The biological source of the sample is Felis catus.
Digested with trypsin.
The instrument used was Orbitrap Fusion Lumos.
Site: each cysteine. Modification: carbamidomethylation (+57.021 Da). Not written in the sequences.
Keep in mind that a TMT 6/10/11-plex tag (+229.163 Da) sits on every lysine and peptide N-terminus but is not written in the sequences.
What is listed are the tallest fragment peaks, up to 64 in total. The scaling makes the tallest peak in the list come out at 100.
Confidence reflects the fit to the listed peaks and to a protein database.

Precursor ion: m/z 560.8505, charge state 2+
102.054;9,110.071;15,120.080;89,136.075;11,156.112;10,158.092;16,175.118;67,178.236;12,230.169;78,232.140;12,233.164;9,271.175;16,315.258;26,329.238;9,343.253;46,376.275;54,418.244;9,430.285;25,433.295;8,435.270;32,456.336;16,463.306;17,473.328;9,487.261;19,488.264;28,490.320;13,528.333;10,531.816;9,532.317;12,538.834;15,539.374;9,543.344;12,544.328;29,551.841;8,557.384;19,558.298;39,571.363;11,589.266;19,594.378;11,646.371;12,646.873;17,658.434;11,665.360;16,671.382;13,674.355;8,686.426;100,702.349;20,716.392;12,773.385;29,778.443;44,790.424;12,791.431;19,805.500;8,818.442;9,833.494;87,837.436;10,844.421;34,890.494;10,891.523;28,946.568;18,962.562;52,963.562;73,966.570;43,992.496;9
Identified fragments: 175.12 -> y1 +R | 435.27 -> y3 +FL | 665.36 -> y5 +TE | 778.44 -> y6 +L | 343.25 -> b1 +I | 456.34 -> b2 +L | 557.38 -> b3 +T | 686.43 -> b4 +E | 833.49 -> b5 +F | 158.09 -> y1-NH3 | 271.18 -> y2-NH3 | 418.24 -> y3-NH3 | 539.37 -> b3-H2O | 315.26 -> a1 | 658.43 -> a4 | 805.50 -> a5 | 551.84 -> prec-H2O²⁺ | 102.05 -> E immonium | 120.08 -> F immonium | 230.17 -> tag ion
Likeliest peptide: ILTEFLR, 0.98
Mods: only the fixed ones
Intensity explained: 45%
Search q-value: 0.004
Protein match: PH domain-containing protein (NIBAN2, A0ABI7ZUD5)
Protein's organism: Felis catus